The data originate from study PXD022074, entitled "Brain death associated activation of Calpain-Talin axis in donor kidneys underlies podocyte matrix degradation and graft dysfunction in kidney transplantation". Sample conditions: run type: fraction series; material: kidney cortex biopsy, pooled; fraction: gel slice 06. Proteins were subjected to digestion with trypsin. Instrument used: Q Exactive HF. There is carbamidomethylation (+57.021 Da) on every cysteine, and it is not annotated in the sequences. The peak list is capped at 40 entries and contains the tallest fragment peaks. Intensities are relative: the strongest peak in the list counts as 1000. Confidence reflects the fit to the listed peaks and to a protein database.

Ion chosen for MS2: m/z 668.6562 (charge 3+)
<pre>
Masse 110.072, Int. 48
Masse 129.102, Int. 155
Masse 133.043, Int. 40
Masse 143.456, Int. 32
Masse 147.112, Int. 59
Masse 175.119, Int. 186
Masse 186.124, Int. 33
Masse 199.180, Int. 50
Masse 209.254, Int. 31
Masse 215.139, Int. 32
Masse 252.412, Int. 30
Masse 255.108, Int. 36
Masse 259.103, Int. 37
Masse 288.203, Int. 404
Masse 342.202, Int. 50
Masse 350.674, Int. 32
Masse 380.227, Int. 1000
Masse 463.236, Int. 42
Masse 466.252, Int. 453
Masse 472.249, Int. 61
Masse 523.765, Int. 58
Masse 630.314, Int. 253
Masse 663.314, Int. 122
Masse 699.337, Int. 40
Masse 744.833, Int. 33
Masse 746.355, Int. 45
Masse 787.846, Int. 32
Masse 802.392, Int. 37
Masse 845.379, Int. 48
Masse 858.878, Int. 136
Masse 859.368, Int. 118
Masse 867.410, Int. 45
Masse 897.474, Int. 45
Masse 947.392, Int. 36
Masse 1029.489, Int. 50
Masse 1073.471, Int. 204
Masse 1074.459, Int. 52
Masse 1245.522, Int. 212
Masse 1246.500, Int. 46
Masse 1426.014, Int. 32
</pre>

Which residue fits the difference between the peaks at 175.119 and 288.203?
The spacing of 113.084 matches leucine or isoleucine (L/I), whose residue mass is 113.084.

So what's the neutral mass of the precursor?
It comes to 2002.947 Da, via (m/z − 1.00728) × 3.

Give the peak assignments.
175.119 y1, 288.203 y2, 380.227 y6^2+, 466.252 y8^2+, 523.765 y9^2+, 802.392 y14^2+, 630.314 y16^3+, 699.337 b6, 859.368 b7, 1073.471 b9, 1245.522 b11, 744.833 b13^2+, 858.878 b15^2+, 1029.489 y9-NH3, 255.108 b2-NH3, 342.202 internal-VEL, 472.249 internal-SRVE, 133.043 imm C(cam)

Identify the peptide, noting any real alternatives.
#1 DRELGQCVN(deam)GDSRVELR | 0.99